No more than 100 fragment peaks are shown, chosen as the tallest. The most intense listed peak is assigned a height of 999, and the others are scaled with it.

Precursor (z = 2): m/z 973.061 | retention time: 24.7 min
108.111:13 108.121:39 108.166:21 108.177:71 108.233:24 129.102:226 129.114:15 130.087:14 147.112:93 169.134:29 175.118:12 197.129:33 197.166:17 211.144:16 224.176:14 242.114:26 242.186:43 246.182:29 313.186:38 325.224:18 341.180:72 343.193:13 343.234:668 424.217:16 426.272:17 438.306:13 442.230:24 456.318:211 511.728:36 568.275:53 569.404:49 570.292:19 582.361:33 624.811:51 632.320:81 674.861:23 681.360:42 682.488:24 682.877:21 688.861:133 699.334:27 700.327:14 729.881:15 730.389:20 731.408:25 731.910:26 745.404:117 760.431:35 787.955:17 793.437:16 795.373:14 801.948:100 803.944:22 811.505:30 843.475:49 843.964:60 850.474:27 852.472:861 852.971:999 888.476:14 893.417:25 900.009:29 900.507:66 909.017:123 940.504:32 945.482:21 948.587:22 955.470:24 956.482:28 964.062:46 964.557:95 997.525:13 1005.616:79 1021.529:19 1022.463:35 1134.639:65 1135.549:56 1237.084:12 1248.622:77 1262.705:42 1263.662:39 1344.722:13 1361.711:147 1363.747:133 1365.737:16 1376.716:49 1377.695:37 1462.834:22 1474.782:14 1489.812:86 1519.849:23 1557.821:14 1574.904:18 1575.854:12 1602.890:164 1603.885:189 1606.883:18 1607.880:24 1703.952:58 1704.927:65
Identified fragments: y1-H2O+ 129.10, y1-NH3+ 130.09, y1+ 147.11, internal-PV-CO 169.13, internal-PV 197.13, internal-LP 211.14, b2-H2O+ 224.18, internal-PSG 242.11, b2+ 242.19, y2+ 246.18, y3-H2O+ 325.22, internal-PSGV 341.18, y3+ 343.23, b4+ 426.27, y4-H2O+ 438.31, internal-PSGVT 442.23, y4+ 456.32, y5+ 569.40, internal-PSGVTQ 570.29, b6+ 582.36, b12++ 632.32, y6+ 682.49, b13++ 688.86, y13++ 731.91, b14++ 745.40, y14++ 760.43, b15-NH3++ 793.44, b15++ 801.95, y15++ 803.94, y16-H2O++ 843.48, y16-NH3++ 843.96, b16++ 850.47, y16++ 852.47, y16++ iso1 852.97, b17++ 900.01, y17-NH3++ 900.51, y17++ 909.02, b9+ 940.50, y8+ 948.59, p-H2O++ 964.06, p-NH3++ 964.56, b10+ 997.53, y9+ 1005.62, y10+ 1134.64, y11+ 1262.71, y12+ 1363.75, b13+ 1376.72, y13+ 1462.83, b14+ 1489.81, y14+ 1519.85, b15+ 1602.89, b15+ iso1 1603.89, y15+ 1606.88, y15+ iso1 1607.88, y16+ 1703.95
Putative peptide: KLPSGVTQEGHEIILPVK
Assignment confidence: firm, 99%
Close rivals: none found
Explained intensity: 80%
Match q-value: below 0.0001
From protein: AsmA-like C-terminal domain-containing protein (Amuc_1639, B2UM15)
Protein positions: 455-472
Measured neutral mass: 1944.107 Da
Stretches of unproven order: H11-E12

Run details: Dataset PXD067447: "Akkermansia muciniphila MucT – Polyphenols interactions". The sample was obtained from Akkermansia muciniphila ATCC BAA-835. Conditions of this sample: strain: MucT (ATCC BAA-835); material: cells; medium: basal medium; treatment: vehicle control; time: 21 h. For digestion, trypsin was used. Instrument: Orbitrap Exploris 480 (fragmentation by HCD).